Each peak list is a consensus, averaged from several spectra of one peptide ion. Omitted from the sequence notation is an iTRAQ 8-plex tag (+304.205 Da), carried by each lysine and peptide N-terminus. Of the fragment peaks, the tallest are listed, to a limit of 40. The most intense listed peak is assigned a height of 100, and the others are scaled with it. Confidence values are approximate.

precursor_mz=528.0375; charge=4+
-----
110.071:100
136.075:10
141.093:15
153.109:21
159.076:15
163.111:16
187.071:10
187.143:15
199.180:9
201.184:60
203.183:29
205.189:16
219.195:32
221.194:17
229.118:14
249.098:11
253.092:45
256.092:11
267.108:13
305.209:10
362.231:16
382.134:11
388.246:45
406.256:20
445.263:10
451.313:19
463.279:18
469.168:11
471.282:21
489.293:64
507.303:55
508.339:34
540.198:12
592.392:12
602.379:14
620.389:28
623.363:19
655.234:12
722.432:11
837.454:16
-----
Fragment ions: y1 = 451.313, y2 = 508.339, y3 = 623.363, y4 = 722.432, y5 = 837.454, b1 = 406.256, b2 = 507.303, b3 = 620.389, b2-H2O = 489.293, b3-H2O = 602.379, a3 = 592.392, int. AS = 159.076, int. DA = 187.071, int. ID = 229.118, int. EH-H2O = 249.098, int. HD = 253.092, int. EH = 267.108, int. EHD = 382.134, int. SEHD = 469.168, imm(H) = 110.071, intact tag = 305.209
Peptide call: TTLIDASEHDVDGK
Match confidence: 0.99
Modified residues: only the fixed ones; Monoisotopic mass: 2108.1211 Da; Intensity explained: 58%; Organism: Arabidopsis thaliana

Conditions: Organism: Arabidopsis thaliana. Tandem mass spectra were obtained by HCD.